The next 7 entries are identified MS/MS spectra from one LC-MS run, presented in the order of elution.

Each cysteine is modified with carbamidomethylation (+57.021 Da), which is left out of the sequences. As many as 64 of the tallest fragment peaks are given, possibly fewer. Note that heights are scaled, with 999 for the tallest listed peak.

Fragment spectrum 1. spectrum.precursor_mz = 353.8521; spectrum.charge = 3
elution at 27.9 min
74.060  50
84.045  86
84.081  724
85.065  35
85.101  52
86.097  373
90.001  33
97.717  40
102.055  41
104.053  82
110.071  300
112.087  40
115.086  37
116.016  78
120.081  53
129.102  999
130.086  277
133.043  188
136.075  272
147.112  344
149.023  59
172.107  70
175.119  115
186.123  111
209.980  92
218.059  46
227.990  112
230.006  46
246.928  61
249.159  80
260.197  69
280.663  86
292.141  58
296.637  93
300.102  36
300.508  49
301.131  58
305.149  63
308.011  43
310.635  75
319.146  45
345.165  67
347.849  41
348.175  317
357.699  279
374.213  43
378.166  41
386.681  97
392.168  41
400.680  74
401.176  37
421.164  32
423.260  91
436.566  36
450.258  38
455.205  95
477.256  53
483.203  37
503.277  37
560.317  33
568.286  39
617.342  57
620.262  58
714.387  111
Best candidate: CGKPGHYIK 99%
Peaks accounted for: 74.060 -> y1++, 84.081 -> immonium K-NH3, 86.097 -> immonium L/I, 110.071 -> immonium H, 129.102 -> y1-H2O, 130.086 -> y1-NH3, 133.043 -> a1, 136.075 -> immonium Y, 147.112 -> y1, 186.123 -> int. GK, 218.059 -> b2, 260.197 -> y2, 280.663 -> y4++, 292.141 -> int. PGH, 300.508 -> y8+++, 301.131 -> int. HY, 310.635 -> b6-NH3++, 319.146 -> b6++, 347.849 -> parent-H2O+++, 348.175 -> parent-NH3+++, 357.699 -> y6++, 392.168 -> b7-NH3++, 400.680 -> b7++, 423.260 -> y3, 450.258 -> y8++, 455.205 -> int. PGHY, 483.203 -> b5-NH3, 560.317 -> y4, 568.286 -> int. PGHYI, 617.342 -> y5, 620.262 -> b6-NH3, 714.387 -> y6

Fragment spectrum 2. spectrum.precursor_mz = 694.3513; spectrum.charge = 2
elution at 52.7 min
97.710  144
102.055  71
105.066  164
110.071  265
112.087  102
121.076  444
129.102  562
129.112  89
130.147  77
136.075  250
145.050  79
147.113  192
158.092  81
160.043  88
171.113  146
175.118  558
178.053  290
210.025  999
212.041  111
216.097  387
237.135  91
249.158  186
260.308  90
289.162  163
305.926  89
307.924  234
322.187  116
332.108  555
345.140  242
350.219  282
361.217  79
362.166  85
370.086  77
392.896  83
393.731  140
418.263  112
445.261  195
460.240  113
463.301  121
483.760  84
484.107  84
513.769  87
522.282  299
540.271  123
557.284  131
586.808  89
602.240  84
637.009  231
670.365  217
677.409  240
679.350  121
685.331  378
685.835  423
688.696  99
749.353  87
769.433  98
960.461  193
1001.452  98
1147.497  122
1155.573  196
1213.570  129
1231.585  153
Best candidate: SQEQEVLERGGR 99%
Peaks accounted for: 102.055 -> immonium E, 112.087 -> immonium R-NH3, 129.112 -> immonium R, 158.092 -> y1-NH3, 175.118 -> y1, 216.097 -> b2, 289.162 -> y3, 345.140 -> b3, 393.731 -> y7++, 445.261 -> y4, 513.769 -> y9-NH3++, 522.282 -> y9++, 557.284 -> y5-NH3, 586.808 -> y10++, 602.240 -> b5, 670.365 -> y6-NH3, 685.835 -> parent-NH3++, 769.433 -> y7-NH3, 1155.573 -> y10-NH3, 1213.570 -> b11

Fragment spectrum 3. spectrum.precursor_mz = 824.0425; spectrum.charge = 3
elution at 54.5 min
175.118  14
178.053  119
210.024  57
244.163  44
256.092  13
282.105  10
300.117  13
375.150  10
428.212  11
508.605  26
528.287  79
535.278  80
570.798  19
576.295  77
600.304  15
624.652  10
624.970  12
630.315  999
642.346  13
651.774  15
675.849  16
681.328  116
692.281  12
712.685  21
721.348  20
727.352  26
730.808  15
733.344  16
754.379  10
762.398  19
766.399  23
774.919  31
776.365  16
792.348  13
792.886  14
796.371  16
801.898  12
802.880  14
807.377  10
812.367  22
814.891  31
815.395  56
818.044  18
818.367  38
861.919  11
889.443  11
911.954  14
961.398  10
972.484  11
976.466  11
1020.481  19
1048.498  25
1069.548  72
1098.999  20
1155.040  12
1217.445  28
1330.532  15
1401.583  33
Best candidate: GSETGSETHESDLAPSDKEAPTPK 90%
Peaks accounted for: 244.163 -> y2, 256.092 -> b3-H2O, 282.105 -> int. PSD-H2O, 300.117 -> int. PSD, 375.150 -> b4, 428.212 -> int. PSDK, 535.278 -> y10++, 570.798 -> y11++, 642.346 -> y6, 675.849 -> y13-H2O++, 692.281 -> b14-H2O++, 792.886 -> y15++, 818.044 -> parent-H2O+++, 818.367 -> parent-NH3+++, 911.954 -> y17++, 972.484 -> y9, 976.466 -> y18++, 1048.498 -> y20++, 1069.548 -> y10, 1098.999 -> y21++, 1155.040 -> y22-NH3++, 1217.445 -> b12, 1330.532 -> b13, 1401.583 -> b14

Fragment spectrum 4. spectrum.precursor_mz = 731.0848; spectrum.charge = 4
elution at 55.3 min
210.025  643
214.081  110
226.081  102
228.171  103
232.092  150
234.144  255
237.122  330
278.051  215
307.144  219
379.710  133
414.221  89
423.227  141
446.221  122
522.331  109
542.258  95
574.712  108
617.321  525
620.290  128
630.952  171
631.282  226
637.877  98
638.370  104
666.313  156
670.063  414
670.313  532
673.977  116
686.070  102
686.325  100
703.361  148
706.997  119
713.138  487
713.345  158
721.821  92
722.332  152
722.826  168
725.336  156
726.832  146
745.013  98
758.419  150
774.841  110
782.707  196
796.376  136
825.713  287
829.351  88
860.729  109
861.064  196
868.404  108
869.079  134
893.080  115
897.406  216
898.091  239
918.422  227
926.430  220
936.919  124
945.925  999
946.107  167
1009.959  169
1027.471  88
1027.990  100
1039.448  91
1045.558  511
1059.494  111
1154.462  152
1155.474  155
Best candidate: SGSSQELDVKPSASPQERSESDSSPDSK 99%
Peaks accounted for: 214.081 -> b3-H2O, 232.092 -> b3, 234.144 -> y2, 446.221 -> y4, 620.290 -> y6, 630.952 -> y18+++, 631.282 -> y18+++ isotope, 726.832 -> parent-NH3++++, 745.013 -> y21+++, 774.841 -> y14++, 782.707 -> y22+++, 825.713 -> y23+++, 868.404 -> y24+++, 897.406 -> y17++, 926.430 -> y26+++, 936.919 -> y18-H2O++, 945.925 -> y18++, 1009.959 -> y19++, 1059.494 -> y20++

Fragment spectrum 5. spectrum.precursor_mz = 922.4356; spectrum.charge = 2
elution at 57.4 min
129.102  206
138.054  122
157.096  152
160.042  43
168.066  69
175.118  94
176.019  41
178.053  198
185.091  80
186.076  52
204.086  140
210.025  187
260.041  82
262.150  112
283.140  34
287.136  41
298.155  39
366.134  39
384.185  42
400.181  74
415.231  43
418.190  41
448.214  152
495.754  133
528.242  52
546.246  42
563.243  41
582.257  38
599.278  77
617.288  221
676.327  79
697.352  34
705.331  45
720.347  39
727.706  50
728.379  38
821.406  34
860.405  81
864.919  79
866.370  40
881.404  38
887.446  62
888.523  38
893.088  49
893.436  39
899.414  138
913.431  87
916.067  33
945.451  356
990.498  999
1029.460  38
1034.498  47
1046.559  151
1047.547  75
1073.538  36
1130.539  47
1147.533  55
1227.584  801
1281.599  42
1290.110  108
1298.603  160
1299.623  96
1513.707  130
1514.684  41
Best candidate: DSKSQAPGQPGASQWGSR 99%
Peaks accounted for: 175.118 -> y1, 262.150 -> y2, 283.140 -> int. PGQ, 287.136 -> int. SQA, 384.185 -> int. SQAP, 400.181 -> b4-H2O, 415.231 -> int. KSQA, 418.190 -> b4, 528.242 -> b5-H2O, 546.246 -> b5, 599.278 -> b6-H2O, 617.288 -> b6, 705.331 -> y14-NH3++, 720.347 -> y6, 821.406 -> y16++, 864.919 -> y17++, 881.404 -> b9-H2O, 899.414 -> b9, 913.431 -> parent-H2O++, 945.451 -> y9, 1130.539 -> y11, 1227.584 -> y12, 1281.599 -> y13-NH3, 1298.603 -> y13, 1513.707 -> y15

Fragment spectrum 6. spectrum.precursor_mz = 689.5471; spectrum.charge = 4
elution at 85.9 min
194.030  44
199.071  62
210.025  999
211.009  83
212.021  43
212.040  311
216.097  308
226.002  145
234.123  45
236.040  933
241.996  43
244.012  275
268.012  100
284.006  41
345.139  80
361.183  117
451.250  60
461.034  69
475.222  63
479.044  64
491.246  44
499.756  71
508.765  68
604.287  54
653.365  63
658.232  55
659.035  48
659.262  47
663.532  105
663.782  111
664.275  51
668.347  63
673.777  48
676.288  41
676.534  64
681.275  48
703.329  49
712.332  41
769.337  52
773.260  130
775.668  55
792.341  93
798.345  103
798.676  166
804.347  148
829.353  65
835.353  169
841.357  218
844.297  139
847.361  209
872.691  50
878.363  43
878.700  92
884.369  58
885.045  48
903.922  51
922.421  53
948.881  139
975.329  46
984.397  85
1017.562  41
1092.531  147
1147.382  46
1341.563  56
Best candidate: SQESGYYDRMDYEDDRLRDGER 90%
Peaks accounted for: 199.071 -> b2-NH3, 216.097 -> b2, 345.139 -> b3, 361.183 -> y3, 451.250 -> y7++, 475.222 -> y11+++, 499.756 -> y8-H2O++, 508.765 -> y8++, 703.329 -> y11-H2O++, 712.332 -> y11++, 804.347 -> y19+++, 835.353 -> y13++, 847.361 -> y20+++

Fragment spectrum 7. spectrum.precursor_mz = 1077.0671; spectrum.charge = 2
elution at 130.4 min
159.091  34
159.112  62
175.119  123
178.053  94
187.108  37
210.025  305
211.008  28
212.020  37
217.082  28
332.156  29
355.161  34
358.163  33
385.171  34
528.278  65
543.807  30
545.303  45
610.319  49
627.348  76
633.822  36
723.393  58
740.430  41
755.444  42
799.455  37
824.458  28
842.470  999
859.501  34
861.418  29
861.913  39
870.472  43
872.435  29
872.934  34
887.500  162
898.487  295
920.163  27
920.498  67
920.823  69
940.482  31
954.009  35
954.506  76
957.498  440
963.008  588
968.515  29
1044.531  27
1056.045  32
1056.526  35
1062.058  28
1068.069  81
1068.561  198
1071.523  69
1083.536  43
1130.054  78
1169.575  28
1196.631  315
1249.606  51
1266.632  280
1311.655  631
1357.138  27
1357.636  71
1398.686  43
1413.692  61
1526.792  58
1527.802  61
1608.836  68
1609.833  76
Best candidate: IDELRLFPPDDSPLPVSSR 99%
Peaks accounted for: 159.112 -> int. VS-CO, 175.119 -> y1, 187.108 -> int. VS, 332.156 -> y3-NH3, 358.163 -> b3, 528.278 -> y5-NH3, 545.303 -> y5, 610.319 -> b5-NH3, 627.348 -> b5, 633.822 -> y12++, 740.430 -> b6, 755.444 -> y7, 824.458 -> y8-H2O, 842.470 -> y8, 859.501 -> a7, 870.472 -> b7-NH3, 887.500 -> b7, 898.487 -> y16++, 940.482 -> y9-NH3, 954.009 -> y17-H2O++, 954.506 -> y17-NH3++, 957.498 -> y9, 963.008 -> y17++, 1068.069 -> parent-H2O++, 1068.561 -> parent-NH3++, 1169.575 -> y11, 1196.631 -> b10, 1249.606 -> y12-NH3, 1266.632 -> y12, 1311.655 -> b11, 1398.686 -> b12, 1413.692 -> y13, 1526.792 -> y14, 1527.802 -> y14 isotope, 1608.836 -> b14, 1609.833 -> b14 isotope

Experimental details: The study's record names Homo sapiens and Mus musculus. Proteins were digested with trypsin. The instrument used was Q Exactive.